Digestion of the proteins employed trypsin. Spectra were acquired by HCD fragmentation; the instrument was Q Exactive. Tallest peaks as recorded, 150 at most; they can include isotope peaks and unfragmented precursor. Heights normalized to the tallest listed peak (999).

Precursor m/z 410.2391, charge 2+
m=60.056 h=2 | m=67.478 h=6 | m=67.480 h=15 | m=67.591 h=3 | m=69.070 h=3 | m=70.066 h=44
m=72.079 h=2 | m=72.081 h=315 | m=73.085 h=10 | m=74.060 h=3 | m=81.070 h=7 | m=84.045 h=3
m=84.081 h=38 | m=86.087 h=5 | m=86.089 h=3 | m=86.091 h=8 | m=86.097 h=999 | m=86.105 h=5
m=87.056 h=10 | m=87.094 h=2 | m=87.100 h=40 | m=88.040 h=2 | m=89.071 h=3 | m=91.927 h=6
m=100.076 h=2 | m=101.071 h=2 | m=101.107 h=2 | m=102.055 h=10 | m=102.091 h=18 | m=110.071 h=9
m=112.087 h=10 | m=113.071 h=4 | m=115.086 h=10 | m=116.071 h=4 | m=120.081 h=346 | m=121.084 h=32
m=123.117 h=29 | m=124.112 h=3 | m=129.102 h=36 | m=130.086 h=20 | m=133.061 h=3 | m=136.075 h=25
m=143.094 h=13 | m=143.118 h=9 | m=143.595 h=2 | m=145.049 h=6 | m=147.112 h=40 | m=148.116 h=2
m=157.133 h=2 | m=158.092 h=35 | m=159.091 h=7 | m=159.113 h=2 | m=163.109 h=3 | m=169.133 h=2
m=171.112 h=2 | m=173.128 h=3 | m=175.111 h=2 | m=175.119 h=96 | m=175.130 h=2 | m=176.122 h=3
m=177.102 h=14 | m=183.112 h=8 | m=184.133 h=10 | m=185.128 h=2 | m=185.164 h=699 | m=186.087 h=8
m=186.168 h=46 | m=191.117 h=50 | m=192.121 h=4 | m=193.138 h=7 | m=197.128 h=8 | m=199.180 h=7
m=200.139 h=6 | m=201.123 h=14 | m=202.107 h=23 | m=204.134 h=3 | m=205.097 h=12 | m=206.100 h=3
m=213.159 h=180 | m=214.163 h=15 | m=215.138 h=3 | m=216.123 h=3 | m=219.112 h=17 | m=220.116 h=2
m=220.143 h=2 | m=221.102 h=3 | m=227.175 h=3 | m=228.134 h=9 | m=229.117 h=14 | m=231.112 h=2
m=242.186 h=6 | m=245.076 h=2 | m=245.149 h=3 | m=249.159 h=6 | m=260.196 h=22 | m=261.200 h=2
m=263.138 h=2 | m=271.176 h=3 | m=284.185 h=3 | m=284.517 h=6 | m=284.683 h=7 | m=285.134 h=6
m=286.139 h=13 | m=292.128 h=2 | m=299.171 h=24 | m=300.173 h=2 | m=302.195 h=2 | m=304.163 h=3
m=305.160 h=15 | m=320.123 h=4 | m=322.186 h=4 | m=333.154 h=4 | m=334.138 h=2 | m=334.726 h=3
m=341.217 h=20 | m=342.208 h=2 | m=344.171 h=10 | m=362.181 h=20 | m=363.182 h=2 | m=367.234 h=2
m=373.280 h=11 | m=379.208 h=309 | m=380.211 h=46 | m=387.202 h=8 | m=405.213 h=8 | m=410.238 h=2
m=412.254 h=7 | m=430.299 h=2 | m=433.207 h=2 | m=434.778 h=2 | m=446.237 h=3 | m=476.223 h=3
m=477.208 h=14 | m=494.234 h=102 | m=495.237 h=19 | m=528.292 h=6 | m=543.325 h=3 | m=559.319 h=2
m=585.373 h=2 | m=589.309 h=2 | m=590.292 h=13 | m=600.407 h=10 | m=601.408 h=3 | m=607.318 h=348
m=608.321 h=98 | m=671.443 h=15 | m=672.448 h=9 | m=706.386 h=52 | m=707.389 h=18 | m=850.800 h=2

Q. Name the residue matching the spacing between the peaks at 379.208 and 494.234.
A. Delta = 115.026; match: aspartate (D) (residue mass 115.027).

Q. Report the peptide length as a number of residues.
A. 7 residues.

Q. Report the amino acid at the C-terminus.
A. R, arginine.

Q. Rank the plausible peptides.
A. LVLDGFR [99%]

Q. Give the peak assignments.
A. 175.119 y1, 322.186 y2, 379.208 y3, 494.234 y4, 607.318 y5, 304.163 y5 2+, 706.386 y6, 213.159 b2, 158.092 y1-NH3, 305.160 y2-NH3, 362.181 y3-NH3, 476.223 y4-H2O, 477.208 y4-NH3, 589.309 y5-H2O, 590.292 y5-NH3, 185.164 a2, 410.238 precursor 2+, 177.102 internal GF-CO, 201.123 internal LD-CO, 205.097 internal GF, 229.117 internal LD, 286.139 internal LDG, 320.123 internal DGF, 433.207 internal LDGF, 72.081 immonium V, 86.097 immonium L/I, 88.040 immonium D, 112.087 immonium R-NH3, 120.081 immonium F, 73.085 immonium V iso1, 121.084 immonium F iso1, 176.122 y1 iso1, 186.168 a2 iso1, 206.100 internal GF iso1, 214.163 b2 iso1, 363.182 y3-NH3 iso1, 380.211 y3 iso1, 495.237 y4 iso1, 608.321 y5 iso1, 707.389 y6 iso1

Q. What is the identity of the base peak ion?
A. The peak at m/z 86.097 is immonium L/I: the immonium ion of leucine or isoleucine.

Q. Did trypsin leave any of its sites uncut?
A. None were missed.